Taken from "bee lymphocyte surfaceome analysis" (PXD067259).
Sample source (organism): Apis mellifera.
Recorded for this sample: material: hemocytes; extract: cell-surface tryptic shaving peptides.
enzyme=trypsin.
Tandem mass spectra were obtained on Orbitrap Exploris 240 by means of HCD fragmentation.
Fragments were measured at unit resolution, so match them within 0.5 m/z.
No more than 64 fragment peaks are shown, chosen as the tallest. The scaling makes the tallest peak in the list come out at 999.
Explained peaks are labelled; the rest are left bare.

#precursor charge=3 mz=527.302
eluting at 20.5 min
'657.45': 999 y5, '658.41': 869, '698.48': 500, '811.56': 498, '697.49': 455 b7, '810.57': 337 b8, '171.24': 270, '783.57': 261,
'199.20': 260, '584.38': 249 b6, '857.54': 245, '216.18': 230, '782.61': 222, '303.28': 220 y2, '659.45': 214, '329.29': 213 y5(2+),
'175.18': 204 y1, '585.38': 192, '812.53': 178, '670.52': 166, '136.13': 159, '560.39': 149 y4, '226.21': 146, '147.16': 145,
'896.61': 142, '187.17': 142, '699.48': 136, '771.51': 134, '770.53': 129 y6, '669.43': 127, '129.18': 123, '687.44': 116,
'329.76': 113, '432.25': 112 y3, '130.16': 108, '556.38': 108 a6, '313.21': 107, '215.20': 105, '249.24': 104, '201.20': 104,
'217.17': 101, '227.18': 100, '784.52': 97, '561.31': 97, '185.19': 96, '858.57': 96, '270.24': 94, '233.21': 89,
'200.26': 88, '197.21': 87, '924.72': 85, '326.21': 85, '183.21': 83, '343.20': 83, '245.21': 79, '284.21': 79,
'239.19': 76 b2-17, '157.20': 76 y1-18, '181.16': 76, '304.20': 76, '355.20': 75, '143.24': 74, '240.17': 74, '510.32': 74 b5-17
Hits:
* VRPSSGILLPQEQR [firm]
Modified residues: none | Calculated mass: 1578.8842 Da | Share of listed intensity explained: 30% | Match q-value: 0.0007 | Taxon: Apis mellifera | Neutral mass: 1578.884 Da